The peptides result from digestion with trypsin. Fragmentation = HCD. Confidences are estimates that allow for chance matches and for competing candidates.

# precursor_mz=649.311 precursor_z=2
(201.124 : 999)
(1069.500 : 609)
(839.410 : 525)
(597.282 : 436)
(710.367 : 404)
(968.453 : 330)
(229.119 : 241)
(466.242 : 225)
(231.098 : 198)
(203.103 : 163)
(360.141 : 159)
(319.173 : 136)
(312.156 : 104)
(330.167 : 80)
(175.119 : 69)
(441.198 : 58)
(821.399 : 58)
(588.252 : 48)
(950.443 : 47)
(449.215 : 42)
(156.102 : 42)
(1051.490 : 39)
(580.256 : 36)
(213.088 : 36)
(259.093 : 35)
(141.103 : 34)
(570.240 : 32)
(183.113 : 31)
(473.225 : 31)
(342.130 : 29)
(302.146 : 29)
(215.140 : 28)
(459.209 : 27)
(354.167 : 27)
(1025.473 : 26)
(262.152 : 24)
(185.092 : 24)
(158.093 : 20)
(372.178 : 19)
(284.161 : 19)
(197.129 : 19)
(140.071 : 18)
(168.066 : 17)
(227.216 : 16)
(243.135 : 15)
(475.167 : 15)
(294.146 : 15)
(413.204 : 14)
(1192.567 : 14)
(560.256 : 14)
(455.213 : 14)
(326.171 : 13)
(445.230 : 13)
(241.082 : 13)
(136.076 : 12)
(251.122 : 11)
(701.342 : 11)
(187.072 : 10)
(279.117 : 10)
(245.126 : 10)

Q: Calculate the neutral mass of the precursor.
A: It comes to 1296.607 Da, via (m/z − 1.00728) × 2.

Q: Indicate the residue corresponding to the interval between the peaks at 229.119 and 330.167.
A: The gap amounts to 101.048; the matching residue is threonine (T) at residue mass 101.048.

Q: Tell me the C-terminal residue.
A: Arginine, i.e. R.

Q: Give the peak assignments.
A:
175.119	y1
262.152	y2
319.173	y3
466.242	y4
597.282	y5
710.367	y6
839.410	y7
968.453	y8
1069.500	y9
229.119	b2
330.167	b3
459.209	b4
588.252	b5
701.342	b6
158.093	y1-NH3
245.126	y2-NH3
302.146	y3-NH3
449.215	y4-NH3
580.256	y5-NH3
821.399	y7-H2O
950.443	y8-H2O
1051.490	y9-H2O
312.156	b3-H2O
441.198	b4-H2O
570.240	b5-H2O
201.124	a2
560.256	a5
197.129	internal IT-H2O
203.103	internal TE-CO
213.088	internal TE-H2O
215.140	internal IT
231.098	internal TE
241.082	internal EE-H2O
243.135	internal EI
251.122	internal MF-CO
259.093	internal EE
279.117	internal MF
342.130	internal TEE-H2O
354.167	internal EEI-H2O
360.141	internal TEE
372.178	internal EEI
473.225	internal ITEE

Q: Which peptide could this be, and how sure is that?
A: DITEEIMFGSR
Probability: 0.99
Lower-ranked matches: none found

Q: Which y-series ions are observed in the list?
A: y1, y2, y3, y4, y5, y6, y7, y8 and y9.